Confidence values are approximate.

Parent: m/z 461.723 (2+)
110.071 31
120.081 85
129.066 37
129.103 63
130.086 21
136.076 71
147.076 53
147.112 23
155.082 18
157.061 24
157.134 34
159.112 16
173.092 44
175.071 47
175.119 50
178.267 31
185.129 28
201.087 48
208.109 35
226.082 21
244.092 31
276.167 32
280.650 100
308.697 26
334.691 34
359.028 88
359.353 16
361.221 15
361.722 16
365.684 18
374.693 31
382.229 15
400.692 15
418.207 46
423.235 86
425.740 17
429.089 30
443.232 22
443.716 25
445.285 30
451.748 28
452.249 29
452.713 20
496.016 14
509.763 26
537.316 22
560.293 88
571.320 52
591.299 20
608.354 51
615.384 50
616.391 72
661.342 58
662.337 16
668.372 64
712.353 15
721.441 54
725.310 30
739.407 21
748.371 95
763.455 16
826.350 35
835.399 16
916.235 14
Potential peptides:
  SSSTHFTR 0.99
Formula: C38H59N13O14; Backbone bonds with an ion: 7 of 7; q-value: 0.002; Order not fixed by the main ion series: none
Peak labels:
110.071 31 imm H
120.081 85 imm F
129.066 37 ?
129.103 63 ?
130.086 21 ?
136.076 71 ?
147.076 53 a2+
147.112 23 ?
155.082 18 ?
157.061 24 b2-H2O+
157.134 34 ?
159.112 16 ?
173.092 44 ?
175.071 47 b2+
175.119 50 y1+
178.267 31 ?
185.129 28 ?
201.087 48 ?
208.109 35 ?
226.082 21 ?
244.092 31 b3-H2O+
276.167 32 y2+
280.650 100 y4++
308.697 26 ?
334.691 34 ?
359.028 88 ?
359.353 16 ?
361.221 15 ?
361.722 16 ?
365.684 18 y6-H2O++
374.693 31 y6++
382.229 15 ?
400.692 15 ?
418.207 46 y7++
423.235 86 y3+
425.740 17 ?
429.089 30 ?
443.232 22 ?
443.716 25 ?
445.285 30 ?
451.748 28 ?
452.249 29 ?
452.713 20 prec-H2O++
496.016 14 ?
509.763 26 ?
537.316 22 ?
560.293 88 y4+
571.320 52 ?
591.299 20 ?
608.354 51 ?
615.384 50 ?
616.391 72 ?
661.342 58 y5+
662.337 16 ?
668.372 64 ?
712.353 15 ?
721.441 54 ?
725.310 30 ?
739.407 21 ?
748.371 95 y6+
763.455 16 ?
826.350 35 ?
835.399 16 y7+
916.235 14 ?

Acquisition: The sample material stems from Homo sapiens. Experimental condition: clinical group: acute myeloid leukemia; extract: HLA-bound peptides (immunoprecipitation). Measurement was carried out with no protease digestion. Ion dissociation was performed by HCD.